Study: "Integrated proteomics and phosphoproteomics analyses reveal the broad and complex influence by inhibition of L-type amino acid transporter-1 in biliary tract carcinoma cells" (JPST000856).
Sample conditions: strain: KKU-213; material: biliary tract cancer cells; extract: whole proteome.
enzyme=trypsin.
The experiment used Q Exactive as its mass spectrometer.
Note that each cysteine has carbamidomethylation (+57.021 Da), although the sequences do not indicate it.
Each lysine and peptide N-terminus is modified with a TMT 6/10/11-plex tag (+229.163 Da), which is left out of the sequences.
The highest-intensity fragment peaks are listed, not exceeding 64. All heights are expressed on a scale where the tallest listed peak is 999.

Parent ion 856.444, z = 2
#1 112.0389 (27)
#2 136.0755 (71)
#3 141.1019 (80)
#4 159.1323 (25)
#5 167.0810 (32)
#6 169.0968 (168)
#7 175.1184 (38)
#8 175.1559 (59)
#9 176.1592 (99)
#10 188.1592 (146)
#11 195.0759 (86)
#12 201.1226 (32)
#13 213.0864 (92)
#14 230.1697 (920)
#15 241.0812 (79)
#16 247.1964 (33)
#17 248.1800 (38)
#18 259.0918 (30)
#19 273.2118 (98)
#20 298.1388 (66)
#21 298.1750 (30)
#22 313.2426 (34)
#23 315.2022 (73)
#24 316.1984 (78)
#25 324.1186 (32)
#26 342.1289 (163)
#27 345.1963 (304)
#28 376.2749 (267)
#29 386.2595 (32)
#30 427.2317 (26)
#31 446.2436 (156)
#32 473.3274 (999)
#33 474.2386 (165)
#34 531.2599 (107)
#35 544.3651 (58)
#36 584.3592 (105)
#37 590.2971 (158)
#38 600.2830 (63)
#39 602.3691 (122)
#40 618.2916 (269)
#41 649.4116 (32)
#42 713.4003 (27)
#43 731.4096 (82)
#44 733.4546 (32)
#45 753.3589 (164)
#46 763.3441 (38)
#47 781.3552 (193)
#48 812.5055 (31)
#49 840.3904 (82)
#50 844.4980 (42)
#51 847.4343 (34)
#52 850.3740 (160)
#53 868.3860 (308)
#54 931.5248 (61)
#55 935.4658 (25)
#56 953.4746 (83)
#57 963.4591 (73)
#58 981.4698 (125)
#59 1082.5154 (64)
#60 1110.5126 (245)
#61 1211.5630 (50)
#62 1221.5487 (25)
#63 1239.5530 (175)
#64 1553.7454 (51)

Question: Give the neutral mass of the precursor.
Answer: (m/z − 1.00728) × 2 = 1710.873 Da.

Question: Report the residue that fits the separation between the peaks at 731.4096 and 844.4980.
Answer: Observed 113.0884, residue mass 113.0841, matched to leucine or isoleucine (L/I).

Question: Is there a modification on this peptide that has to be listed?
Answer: Nope.

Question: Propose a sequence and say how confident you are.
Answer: DEGSYSLEEPK (0.99)

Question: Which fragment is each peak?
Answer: 136.0755 imm Y, 201.1226 int. SL, 230.1697 tag ion, 241.0812 int. EE-H2O, 259.0918 int. EE, 345.1963 b1, 376.2749 y1, 446.2436 a2, 473.3274 y2, 474.2386 b2, 531.2599 b3, 584.3592 y3-H2O, 590.2971 a4, 600.2830 b4-H2O, 602.3691 y3, 618.2916 b4, 713.4003 y4-H2O, 731.4096 y4, 753.3589 a5, 763.3441 b5-H2O, 781.3552 b5, 840.3904 a6, 844.4980 y5, 847.4343 parent-H2O++, 850.3740 b6-H2O, 868.3860 b6, 931.5248 y6, 953.4746 a7, 963.4591 b7-H2O, 981.4698 b7, 1082.5154 a8, 1110.5126 b8, 1211.5630 a9, 1221.5487 b9-H2O, 1239.5530 b9

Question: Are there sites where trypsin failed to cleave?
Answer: None were missed.

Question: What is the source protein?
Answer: Syndecan-1 (SDC1, P18827), residues 282 to 292.

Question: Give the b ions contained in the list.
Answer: b1, b2, b3, b4, b5, b6, b7, b8 and b9.